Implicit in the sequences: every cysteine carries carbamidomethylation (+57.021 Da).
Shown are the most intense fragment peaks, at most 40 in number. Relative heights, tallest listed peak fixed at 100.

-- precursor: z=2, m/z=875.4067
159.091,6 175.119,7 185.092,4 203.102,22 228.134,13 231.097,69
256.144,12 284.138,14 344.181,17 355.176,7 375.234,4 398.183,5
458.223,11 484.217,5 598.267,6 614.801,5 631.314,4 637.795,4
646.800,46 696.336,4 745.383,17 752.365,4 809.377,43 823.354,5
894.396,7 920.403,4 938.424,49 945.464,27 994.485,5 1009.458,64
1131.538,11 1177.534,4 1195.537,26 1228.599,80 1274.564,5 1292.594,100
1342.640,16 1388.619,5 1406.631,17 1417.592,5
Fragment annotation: 1292.594 [y11]; 1228.599 [y11-CH4SO]; 231.097 [b2]; 1009.458 [y9]; 938.424 [y8]; 646.800 [y11++]; 809.377 [y7]; 945.464 [y9-CH4SO]; 1195.537 [y10]; 203.102 [a2]; 745.383 [y7-CH4SO]; 1406.631 [y12]; 344.181 [b3]; 1342.640 [y12-CH4SO]; 284.138 [internal PW]; 228.134 [internal IN]; 256.144 [internal PW-CO]; 1131.538 [y10-CH4SO]; 458.223 [b4]; 175.119 [y1]; 355.176 [internal PWA]; 159.091 [imm W]; 598.267 [y10++]; 398.183 [internal NPW]; 484.217 [internal PWAE]; 1388.619 [y12-H2O]; 614.801 [y11-CH4SO++]; 1177.534 [y10-H2O]; 637.795 [y11-H2O++]; 920.403 [y8-H2O]; 375.234 [y3]; 752.365 [y6]
Ranking:
#1 TEINPWAEGTM(+15.99)ETVR [0.99]
Chemical formula: C74H116N20O27S
Precursor error: -2.9 ppm
Share of listed intensity explained: 95%
Bonds covered: 10 of 14
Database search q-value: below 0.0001
Organism: Sordaria macrospora
Measured neutral mass: 1748.799 Da

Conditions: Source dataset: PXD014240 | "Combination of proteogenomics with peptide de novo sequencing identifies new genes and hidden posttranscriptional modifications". Material from Sordaria macrospora was analysed. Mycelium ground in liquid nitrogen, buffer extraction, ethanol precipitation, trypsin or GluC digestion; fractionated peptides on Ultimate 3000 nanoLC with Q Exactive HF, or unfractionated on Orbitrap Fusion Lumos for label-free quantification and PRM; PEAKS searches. Proteins were digested with trypsin.